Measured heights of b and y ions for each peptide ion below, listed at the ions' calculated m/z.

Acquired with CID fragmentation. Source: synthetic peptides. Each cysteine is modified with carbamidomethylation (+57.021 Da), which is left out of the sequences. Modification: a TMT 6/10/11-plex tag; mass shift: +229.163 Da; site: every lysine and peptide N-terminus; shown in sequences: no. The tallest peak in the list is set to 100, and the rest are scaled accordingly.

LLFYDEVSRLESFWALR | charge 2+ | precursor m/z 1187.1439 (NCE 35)
343.25 6 "b1"
456.34 19 "b2"
545.32 4 "y4"
603.41 21 "b3"
682.38 3 "y11^2+"
692.39 4 "y5"
733.42 2 "b10^2+"
746.90 19 "y12^2+"
766.47 9 "b4"
779.42 44 "y6"
797.94 2 "b11^2+"
804.41 2 "y13^2+"
841.45 2 "b12^2+"
881.50 100 "b5"
885.94 1 "y14^2+"
908.46 7 "y7"
914.99 6 "b13^2+"
959.48 8 "y15^2+"
1008.03 18 "b14^2+"
1010.54 20 "b6"
1016.02 5 "y16^2+"
1021.55 14 "y8"
1043.55 35 "b15^2+"
1100.09 20 "b16^2+"
1109.61 40 "b7"
1196.64 3 "b8"
1264.68 3 "y10"
1352.74 8 "b9"
1363.75 9 "y11"
1465.83 4 "b10"
1492.79 45 "y12"
1594.87 29 "b11"
1607.82 2 "y13"
1681.90 2 "b12"
1770.88 1 "y14"
1828.97 4 "b13"

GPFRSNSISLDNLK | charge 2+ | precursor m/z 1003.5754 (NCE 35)
376.28 49 "y1"
488.26 3 "b7^2+"
489.36 11 "y2"
531.31 5 "b3"
544.81 5 "b8^2+"
559.83 5 "y8^2+"
588.32 3 "b9^2+"
603.40 84 "y3"
644.86 8 "b10^2+"
660.37 5 "y10^2+"
687.41 8 "b4"
702.38 22 "b11^2+"
718.43 14 "y4"
738.42 8 "y11^2+"
759.40 11 "b12^2+"
774.45 11 "b5"
815.94 16 "b13^2+"
831.51 24 "y5"
860.48 14 "y13^2+"
888.49 14 "b6"
918.55 27 "y6"
975.52 49 "b7"
1031.63 5 "y7"
1088.60 11 "b8"
1118.66 11 "y8"
1175.64 5 "b9"
1232.70 3 "y9"
1288.72 11 "b10"
1319.74 8 "y10"
1403.75 100 "b11"
1517.79 5 "b12"
1630.88 11 "b13"

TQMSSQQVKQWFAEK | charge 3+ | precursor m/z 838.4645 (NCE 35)
331.22 8 "b1"
376.28 38 "y1"
459.28 17 "b2"
505.32 20 "y2"
576.36 36 "y3"
590.32 15 "b3"
677.35 13 "b4"
697.91 40 "y7^2+"
723.42 51 "y4"
738.92 48 "b9^2+"
747.45 32 "y8^2+"
764.38 10 "b5"
802.95 100 "b10^2+"
811.48 20 "y9^2+"
875.51 9 "y10^2+"
892.44 12 "b6"
895.98 47 "b11^2+"
909.50 45 "y5"
919.02 17 "y11^2+"
962.54 37 "y12^2+"
969.52 46 "b12^2+"
1005.04 31 "b13^2+"
1020.50 37 "b7"
1028.06 27 "y13^2+"
1037.56 28 "y6"
1069.56 53 "b14^2+"
1092.09 30 "y14^2+"
1119.57 20 "b8"
1394.82 10 "y7"
1476.82 2 "b9"
1493.89 2 "y8"
1790.96 2 "b11"

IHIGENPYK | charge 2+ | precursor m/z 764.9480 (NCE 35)
343.25 31 "b1"
375.72 1 "y4^2+"
376.28 22 "y1"
480.31 61 "b2"
495.78 2 "b7^2+"
539.34 7 "y2"
593.40 69 "b3"
636.39 69 "y3"
650.42 11 "b4"
750.43 35 "y4"
779.46 25 "b5"
879.48 12 "y5"
893.50 39 "b6"
936.50 100 "y6"
990.56 3 "b7"
1049.58 37 "y7"
1153.62 13 "b8"
1186.64 51 "y8"

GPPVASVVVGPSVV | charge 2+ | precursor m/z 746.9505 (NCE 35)
401.24 5 "y4"
458.26 46 "y5"
557.33 39 "y6"
580.37 2 "b4"
651.40 7 "b5"
656.40 7 "y7"
738.43 2 "b6"
837.50 12 "b7"
936.57 54 "b8"
1035.64 100 "b9"
1092.66 22 "b10"

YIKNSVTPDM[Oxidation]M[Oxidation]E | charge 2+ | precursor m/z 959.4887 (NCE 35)
295.10 1 "y2"
393.23 4 "b1"
442.13 5 "y3"
506.32 4 "b2"
557.16 2 "y4"
582.36 3 "b6^2+"
632.89 20 "b7^2+"
654.21 25 "y5"
681.41 2 "b8^2+"
738.93 100 "b9^2+"
755.26 12 "y6"
812.44 17 "b10^2+"
854.33 14 "y7"
863.58 12 "b3"
885.96 4 "b11^2+"
977.62 6 "b4"
1064.65 5 "b5"
1163.72 25 "b6"
1264.77 45 "b7"
1476.85 3 "b9"